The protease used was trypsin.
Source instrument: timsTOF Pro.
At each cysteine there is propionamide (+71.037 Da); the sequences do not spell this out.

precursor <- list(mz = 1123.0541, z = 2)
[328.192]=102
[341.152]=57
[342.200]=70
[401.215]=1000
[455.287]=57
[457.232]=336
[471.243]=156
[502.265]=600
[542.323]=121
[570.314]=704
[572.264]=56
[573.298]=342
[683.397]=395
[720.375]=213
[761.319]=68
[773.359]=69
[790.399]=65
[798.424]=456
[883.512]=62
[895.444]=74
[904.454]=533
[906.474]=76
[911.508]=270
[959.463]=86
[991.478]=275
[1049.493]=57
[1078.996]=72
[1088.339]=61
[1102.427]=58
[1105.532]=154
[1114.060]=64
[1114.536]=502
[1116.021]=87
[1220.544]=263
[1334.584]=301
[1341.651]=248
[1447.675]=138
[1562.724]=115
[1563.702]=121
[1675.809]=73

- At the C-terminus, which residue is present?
  That is arginine (R).

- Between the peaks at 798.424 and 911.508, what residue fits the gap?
  Subtraction gives 113.084, which matches the residue mass of leucine or isoleucine (L/I) (113.084).

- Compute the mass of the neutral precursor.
  2244.094 Da, found by subtracting 1.00728 from the m/z and multiplying the difference by 2.

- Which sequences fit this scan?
  VEVEILDLNDNSPSFATPER [99%]

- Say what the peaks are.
  401.215 y3
570.314 b5
502.265 y4
904.454 y8
1114.536 precursor-NH3^2+
798.424 b7
683.397 b6
573.298 y5
457.232 b4
1334.584 y12
991.478 y9
911.508 b8
1220.544 y11
1341.651 b12
720.375 y6
471.243 int. EVEI
1105.532 y10
1447.675 y13
542.323 a5
1562.724 y14
328.192 b3
959.463 y17^2+
1675.809 y15
342.200 int. VEI
773.359 y14-NH3^2+
1114.060 precursor-H2O^2+
883.512 a8
455.287 int. VEIL

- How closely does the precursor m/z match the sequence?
  Compared with the calculated m/z (1123.0528), the error amounts to +1.2 ppm.

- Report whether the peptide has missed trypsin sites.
  It has none.